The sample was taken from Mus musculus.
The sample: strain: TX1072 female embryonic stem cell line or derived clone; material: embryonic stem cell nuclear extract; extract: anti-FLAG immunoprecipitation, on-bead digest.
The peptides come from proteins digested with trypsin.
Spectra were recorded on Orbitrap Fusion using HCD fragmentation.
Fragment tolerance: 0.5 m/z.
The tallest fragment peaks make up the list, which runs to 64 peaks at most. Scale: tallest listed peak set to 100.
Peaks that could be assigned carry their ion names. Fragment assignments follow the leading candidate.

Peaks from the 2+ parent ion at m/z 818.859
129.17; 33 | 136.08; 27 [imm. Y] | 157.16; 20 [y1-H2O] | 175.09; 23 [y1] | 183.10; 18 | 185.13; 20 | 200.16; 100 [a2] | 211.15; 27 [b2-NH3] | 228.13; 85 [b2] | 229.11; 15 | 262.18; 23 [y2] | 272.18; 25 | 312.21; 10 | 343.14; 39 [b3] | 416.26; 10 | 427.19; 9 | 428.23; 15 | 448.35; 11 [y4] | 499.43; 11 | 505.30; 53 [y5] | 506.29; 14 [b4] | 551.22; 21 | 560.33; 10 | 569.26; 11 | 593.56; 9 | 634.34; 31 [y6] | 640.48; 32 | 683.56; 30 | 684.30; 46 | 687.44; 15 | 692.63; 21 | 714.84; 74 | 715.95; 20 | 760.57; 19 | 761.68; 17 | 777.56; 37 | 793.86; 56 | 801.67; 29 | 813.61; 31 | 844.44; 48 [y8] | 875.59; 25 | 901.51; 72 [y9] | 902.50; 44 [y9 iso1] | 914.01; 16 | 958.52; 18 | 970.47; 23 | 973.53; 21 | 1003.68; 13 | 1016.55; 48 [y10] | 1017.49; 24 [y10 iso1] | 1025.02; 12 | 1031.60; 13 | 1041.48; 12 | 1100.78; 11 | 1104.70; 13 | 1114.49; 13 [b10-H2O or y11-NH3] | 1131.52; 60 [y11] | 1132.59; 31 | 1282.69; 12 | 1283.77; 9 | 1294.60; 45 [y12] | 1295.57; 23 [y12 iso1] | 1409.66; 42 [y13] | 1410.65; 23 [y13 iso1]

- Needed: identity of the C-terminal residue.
  Arginine (R)

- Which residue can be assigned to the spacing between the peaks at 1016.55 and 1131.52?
  The gap amounts to 114.97; the matching residue is aspartate (D) at residue mass 115.03.

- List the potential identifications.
  NLDYDDGPLEGGESR
Estimated confidence: 0.99

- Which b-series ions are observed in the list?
  b2, b3 and b4.

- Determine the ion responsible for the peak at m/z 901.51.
  The ion observed at m/z 901.51 is y9. It represents the last 9 residues (GPLEGGESR), charge 1+.